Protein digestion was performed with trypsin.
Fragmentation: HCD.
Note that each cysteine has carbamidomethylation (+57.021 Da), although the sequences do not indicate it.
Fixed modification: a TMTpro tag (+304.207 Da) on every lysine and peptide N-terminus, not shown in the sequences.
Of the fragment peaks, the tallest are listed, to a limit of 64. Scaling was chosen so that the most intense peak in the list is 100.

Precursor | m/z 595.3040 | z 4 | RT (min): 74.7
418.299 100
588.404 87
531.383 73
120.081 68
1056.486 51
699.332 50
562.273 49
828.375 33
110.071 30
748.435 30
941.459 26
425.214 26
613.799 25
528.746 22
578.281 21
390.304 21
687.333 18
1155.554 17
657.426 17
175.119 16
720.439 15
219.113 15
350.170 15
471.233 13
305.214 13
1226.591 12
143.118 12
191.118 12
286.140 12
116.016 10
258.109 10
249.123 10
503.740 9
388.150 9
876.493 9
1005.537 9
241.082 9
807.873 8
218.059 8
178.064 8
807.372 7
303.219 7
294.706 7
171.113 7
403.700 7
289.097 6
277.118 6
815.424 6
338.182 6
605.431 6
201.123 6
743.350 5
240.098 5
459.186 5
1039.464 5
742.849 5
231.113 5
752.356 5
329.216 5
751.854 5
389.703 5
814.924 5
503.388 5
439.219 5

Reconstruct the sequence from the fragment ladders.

The precursor m/z of 595.3040 at charge 4+ translates to a neutral mass of 2377.187 Da.

Reading the y ions from the C-terminus, with water plus a proton (19.018) as the start:
y1 175.119: +156.101 = R
y2 338.182: +163.063 = Y
y3 425.214: +87.032 = S
y4 562.273: +137.059 = H
y5 699.332: +137.059 = H
y6 828.375: +129.043 = E
y7 941.459: +113.084 = L/I
y8 1056.486: +115.027 = D
y9 1155.554: +99.068 = V
y10 1226.591: +71.037 = A
End of the y ladder to MH+: 1151.60 = an unassigned stretch

Series: b; read from: N-terminus; start: a proton (1.007):
b1 418.299: +417.292 = L/I with the terminal +304.21
b2 531.383: +113.084 = L/I
b3 588.404: +57.021 = G
b4 748.435: +160.031 = C(+57.02)
b5 876.493: +128.058 = Q
b6 1005.537: +129.044 = E

The complement of y 1226.591 lies 147.07 from b 1005.537: F

Peptide match LLGCQEFAVDLEHHSYR; calc. mass 2377.181 Da. The steps do not tell L from I, so the letters chosen there are not shown by the ladders.

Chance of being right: 0.99
Fragment assignments: b1 = 418.299, b3 = 588.404, b2 = 531.383, immonium F = 120.081, y8 = 1056.486, y5 = 699.332, y4 = 562.273, y6 = 828.375, immonium H = 110.071, b4 = 748.435, y7 = 941.459, y3 = 425.214, y10(2+) = 613.799, y8(2+) = 528.746, y9(2+) = 578.281, a1 = 390.304, y11(2+) = 687.333, y9 = 1155.554, y1 = 175.119, a4 = 720.439, int(FA) = 219.113, y5(2+) = 350.170, y7(2+) = 471.233, cleaved tag = 305.214, y10 = 1226.591, int(LG-CO) = 143.118, int(FA-CO) = 191.118, int(AVD) = 286.140, int(QE) = 258.109, int(EF-CO) = 249.123, b5 = 876.493, b6 = 1005.537, y13-NH3(2+) isotope = 807.873, int(GC) = 218.059, y13-NH3(2+) = 807.372, int(LG) = 171.113, int(CQ) = 289.097, int(EF) = 277.118, y2 = 338.182, y12-H2O(2+) isotope = 743.350, int(QE-H2O) = 240.098, y8-NH3 = 1039.464, y12-H2O(2+) = 742.849, y12(2+) isotope = 752.356, y12(2+) = 751.854, a2 = 503.388